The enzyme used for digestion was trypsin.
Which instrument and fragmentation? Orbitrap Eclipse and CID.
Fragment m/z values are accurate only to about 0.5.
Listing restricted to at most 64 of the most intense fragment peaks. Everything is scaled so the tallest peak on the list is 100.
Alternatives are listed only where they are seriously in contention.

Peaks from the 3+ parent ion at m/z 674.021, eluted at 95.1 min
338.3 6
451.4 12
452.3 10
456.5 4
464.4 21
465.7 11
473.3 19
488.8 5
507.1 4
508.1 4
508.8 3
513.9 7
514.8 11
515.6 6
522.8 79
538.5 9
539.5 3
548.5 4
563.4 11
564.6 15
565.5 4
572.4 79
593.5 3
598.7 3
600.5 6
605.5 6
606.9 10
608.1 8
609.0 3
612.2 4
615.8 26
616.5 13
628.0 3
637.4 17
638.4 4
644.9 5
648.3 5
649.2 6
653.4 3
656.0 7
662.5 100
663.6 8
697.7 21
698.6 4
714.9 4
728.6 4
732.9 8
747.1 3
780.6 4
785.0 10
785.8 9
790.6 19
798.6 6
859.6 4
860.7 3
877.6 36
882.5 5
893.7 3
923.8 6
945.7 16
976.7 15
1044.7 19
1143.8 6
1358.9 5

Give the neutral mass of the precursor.
That works out to 2019.041 Da: (m/z − 1.00728) × 3.

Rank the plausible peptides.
{"(tmtpro)-M(ox)STGTFVVSQPLNYR": "secure, 99%"}

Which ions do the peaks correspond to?
338.3 is y2; 662.5 is y5; 790.6 is y6; 877.6 is y7; 976.7 is y8; 538.5 is y9^2+; 612.2 is y10^2+; 798.6 is b5; 945.7 is b6; 473.3 is b6^2+; 1044.7 is b7; 522.8 is b7^2+; 1143.8 is b8; 572.4 is b8^2+; 615.8 is b9^2+; 1358.9 is b10; 728.6 is b11^2+; 923.8 is b14^2+; 548.5 is y4-17; 859.6 is y7-18; 780.6 is b5-18; 563.4 is b8-18^2+; 785.0 is y14^2+ or b12^2+; 663.6 is y5 M+1

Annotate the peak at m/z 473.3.
The identity of the m/z 473.3 peak is b6^2+: the first 6 residues (MSTGTF), charge 2+.